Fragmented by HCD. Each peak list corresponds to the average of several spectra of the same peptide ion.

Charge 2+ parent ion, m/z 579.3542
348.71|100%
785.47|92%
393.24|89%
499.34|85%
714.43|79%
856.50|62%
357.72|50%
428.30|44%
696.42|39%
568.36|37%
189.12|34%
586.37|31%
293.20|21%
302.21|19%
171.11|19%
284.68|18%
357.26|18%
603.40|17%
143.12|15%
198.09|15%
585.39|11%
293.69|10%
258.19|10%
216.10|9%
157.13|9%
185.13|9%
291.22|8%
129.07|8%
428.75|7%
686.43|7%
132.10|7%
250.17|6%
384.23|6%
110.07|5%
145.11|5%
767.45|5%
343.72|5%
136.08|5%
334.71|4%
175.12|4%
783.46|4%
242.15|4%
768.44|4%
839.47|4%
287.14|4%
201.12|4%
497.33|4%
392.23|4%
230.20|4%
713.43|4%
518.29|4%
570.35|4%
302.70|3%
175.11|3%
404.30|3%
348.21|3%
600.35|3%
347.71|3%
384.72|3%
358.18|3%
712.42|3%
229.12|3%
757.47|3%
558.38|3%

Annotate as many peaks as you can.
| m/z | ion |
|---|---|
| 132.10 | y1 |
| 145.11 | intact tag |
| 157.13 | internal-AL-CO |
| 171.11 | y2-H2O |
| 185.13 | internal-AL |
| 189.12 | y2 |
| 198.09 | internal-SQ-H2O |
| 216.10 | internal-SQ |
| 230.20 | a1 |
| 242.15 | internal-VAA |
| 258.19 | b1 |
| 287.14 | internal-ASQ |
| 302.21 | y3 |
| 357.26 | b2 |
| 358.18 | internal-AASQ |
| 384.23 | internal-QAAL |
| 428.30 | b3 |
| 499.34 | b4 |
| 558.38 | a5 |
| 568.36 | b5-H2O |
| 570.35 | p-H2O++ |
| 586.37 | b5 |
| 686.43 | a6 |
| 696.42 | b6-H2O |
| 714.43 | b6 |
| 757.47 | a7 |
| 767.45 | b7-H2O |
| 768.44 | b7-NH3 |
| 785.47 | b7 |
| 839.47 | b8-NH3 |
| 856.50 | b8 |

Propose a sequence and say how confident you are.
#1 (+144.10)-LVAASQAALGL: 0.99

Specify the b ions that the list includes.
b1, b2, b3, b4, b5, b6, b7 and b8.

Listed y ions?
y1, y2 and y3.

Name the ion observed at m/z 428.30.
The peak at m/z 428.30 belongs to b3, i.e. the first 3 residues (LVA), charge 1+.